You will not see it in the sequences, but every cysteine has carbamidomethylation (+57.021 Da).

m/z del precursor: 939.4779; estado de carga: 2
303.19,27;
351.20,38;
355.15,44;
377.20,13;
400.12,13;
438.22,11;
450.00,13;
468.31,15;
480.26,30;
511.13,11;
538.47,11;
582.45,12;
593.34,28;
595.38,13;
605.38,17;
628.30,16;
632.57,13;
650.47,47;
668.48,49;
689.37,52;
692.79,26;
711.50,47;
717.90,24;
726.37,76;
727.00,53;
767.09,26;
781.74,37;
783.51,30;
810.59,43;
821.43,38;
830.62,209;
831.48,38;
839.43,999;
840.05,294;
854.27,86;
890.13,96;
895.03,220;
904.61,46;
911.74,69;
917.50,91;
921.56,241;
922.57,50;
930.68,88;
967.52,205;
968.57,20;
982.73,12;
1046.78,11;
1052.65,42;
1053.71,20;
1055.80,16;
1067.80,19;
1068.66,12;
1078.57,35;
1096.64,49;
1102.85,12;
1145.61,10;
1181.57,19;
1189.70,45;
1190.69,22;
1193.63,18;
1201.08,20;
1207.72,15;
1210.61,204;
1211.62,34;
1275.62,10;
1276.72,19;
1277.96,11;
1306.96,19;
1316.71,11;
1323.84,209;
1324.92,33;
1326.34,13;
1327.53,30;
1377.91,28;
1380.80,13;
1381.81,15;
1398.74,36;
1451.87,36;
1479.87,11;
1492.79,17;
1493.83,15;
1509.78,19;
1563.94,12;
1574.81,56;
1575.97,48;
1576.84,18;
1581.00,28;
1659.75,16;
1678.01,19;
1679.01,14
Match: VTPEKLNEGSTEIEGFK
Est. probability: 0.99
Modified residues: none
Molecular formula: C82H132N20O30
Calculated mass: 1876.9418 Da
Error: -0.3 ppm
Share of listed intensity explained: 51%
Bonds covered: 12 of 16
From protein: Metallo-beta-lactamase superfamily protein (NWMN_1449, A0A0H3KGQ4)
Protein positions: 107-123
Measured neutral mass: 1876.941 Da
Order not fixed by the main ion series: S10-E12, G15-K17
Fragment ions:
- y3 +GFK, 351.20
- y4 +E, 480.26
- y5 +I, 593.34
- y9, 967.52
- y10 +E, 1096.64
- y11 +N, 1210.61
- y12 +L, 1323.84
- y13 +K, 1451.87
- y13^2+, 726.37
- y14 +E, 1581.00
- y15^2+ +P, 839.43
- y16^2+ +T, 890.13
- b6, 668.48
- b9 +NEG, 968.57
- b13, 1398.74
- y10-H2O, 1078.57
- y15-H2O^2+, 830.62
- b6-H2O, 650.47
- p-H2O^2+, 930.68
- y11 isotope, 1211.62
- y12 isotope, 1324.92

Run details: Species sampled: Staphylococcus aureus subsp. aureus str. Newman. Experimental condition: strain: Newman; material: cells; medium: chemically defined medium without methionine; treatment: methionine addition after methionine deprivation; dose: 10 mM methionine. Digested with trypsin. Expect fragment mass errors of up to 0.5 m/z.